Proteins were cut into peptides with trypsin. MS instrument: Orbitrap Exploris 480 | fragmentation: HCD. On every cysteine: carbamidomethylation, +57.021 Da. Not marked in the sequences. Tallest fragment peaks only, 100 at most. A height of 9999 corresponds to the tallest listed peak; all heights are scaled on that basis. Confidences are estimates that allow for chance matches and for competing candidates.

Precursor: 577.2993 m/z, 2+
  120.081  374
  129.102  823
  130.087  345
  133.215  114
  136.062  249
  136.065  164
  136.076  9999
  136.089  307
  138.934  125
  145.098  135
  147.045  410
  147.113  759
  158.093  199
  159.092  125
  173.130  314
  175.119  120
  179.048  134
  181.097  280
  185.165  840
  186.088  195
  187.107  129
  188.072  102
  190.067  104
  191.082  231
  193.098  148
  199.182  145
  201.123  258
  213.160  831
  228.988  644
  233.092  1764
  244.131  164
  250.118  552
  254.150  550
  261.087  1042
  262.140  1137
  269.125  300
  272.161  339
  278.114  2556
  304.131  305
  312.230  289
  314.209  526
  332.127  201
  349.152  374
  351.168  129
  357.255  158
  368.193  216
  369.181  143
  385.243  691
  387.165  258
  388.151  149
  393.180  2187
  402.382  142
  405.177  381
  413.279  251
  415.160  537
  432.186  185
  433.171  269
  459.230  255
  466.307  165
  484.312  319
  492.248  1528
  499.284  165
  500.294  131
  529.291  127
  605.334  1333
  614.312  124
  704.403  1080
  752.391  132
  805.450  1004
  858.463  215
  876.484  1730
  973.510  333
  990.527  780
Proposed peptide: YNATVLVMDK (99%)
Elemental formula: C51H84N12O16S
Matched intensity: 77%
Backbone bonds with an ion: 9 of 9
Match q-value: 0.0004
Precursor neutral mass: 1152.584 Da
Ion assignments:
- y1-H2O, 129.102
- y1-NH3, 130.087
- immonium Y, 136.076
- y1, 147.113
- internal NA-CO, 158.093
- internal TV-CO, 173.130
- internal VL-CO, 185.165
- internal NA, 186.088
- internal TV, 201.123
- internal VL, 213.160
- y2-H2O, 244.131
- a2, 250.118
- internal ATV-H2O, 254.150
- b2-NH3, 261.087
- y2, 262.140
- internal ATV, 272.161
- b2, 278.114
- internal VLV, 312.230
- internal TVL, 314.209
- b3-NH3, 332.127
- b3, 349.152
- internal ATVL, 385.243
- y3, 393.180
- internal TVLV, 413.279
- b4-H2O, 432.186
- b4-NH3, 433.171
- internal LVMD, 459.230
- y4, 492.248
- y5, 605.334
- y6, 704.403
- y7, 805.450
- y8, 876.484
- y9-NH3, 973.510
- y9, 990.527